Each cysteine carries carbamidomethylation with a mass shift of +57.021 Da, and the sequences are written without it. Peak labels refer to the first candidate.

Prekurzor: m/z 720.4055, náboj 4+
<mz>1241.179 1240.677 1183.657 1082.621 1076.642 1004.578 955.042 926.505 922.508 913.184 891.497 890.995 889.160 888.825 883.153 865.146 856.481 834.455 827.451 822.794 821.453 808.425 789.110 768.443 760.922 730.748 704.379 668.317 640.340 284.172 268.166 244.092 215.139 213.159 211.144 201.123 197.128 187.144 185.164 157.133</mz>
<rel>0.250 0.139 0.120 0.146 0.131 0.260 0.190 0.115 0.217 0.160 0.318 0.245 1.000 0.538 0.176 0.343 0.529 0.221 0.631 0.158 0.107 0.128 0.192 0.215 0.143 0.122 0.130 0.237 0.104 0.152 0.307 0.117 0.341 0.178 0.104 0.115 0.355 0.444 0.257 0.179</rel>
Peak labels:
284.172,y(2) +HK
704.379,y(13)(2+)
760.922,y(14)(2+) +L
834.455,y(15)(2+) +F
890.995,y(16)(2+) +I
955.042,y(17)(2+) +K
1004.578,y(18)(2+) +V
1082.621,y(20)(2+) +GV
789.110,y(22)(3+) +NS
1240.677,y(23)(2+) +D
827.451,y(23)(3+)
865.146,y(24)(3+) +I
888.825,y(25)(3+) +A
922.508,y(26)(3+) +T
215.139,b(2) +LT
197.128,b(2)-H2O
268.166,b(3)-H2O
187.144,a(2)
889.160,y(25)(3+) isotope
891.497,y(16)(2+) isotope
1241.179,y(23)(2+) isotope
Best candidate: LTAIDNSGVVKIFLAMGRPADIAQLHK
Reliability: 99%
Modified residues: none
Monoisotopic mass: 2877.5899 Da
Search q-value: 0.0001
Protein match: LD02979p (RanBP3, Q9VCI7)
Protein positions: 320-346
Species: Drosophila melanogaster
Precursor neutral mass: 2877.593 Da

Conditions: The material is from Drosophila melanogaster. Sample conditions: material: ovary; genotype: transgenic Zucchini-TurboID; treatment: bait: Zucchini-TurboID; extract: streptavidin-enriched biotinylated peptides. Digested with trypsin. Recorded with HCD fragmentation (instrument: Orbitrap Eclipse).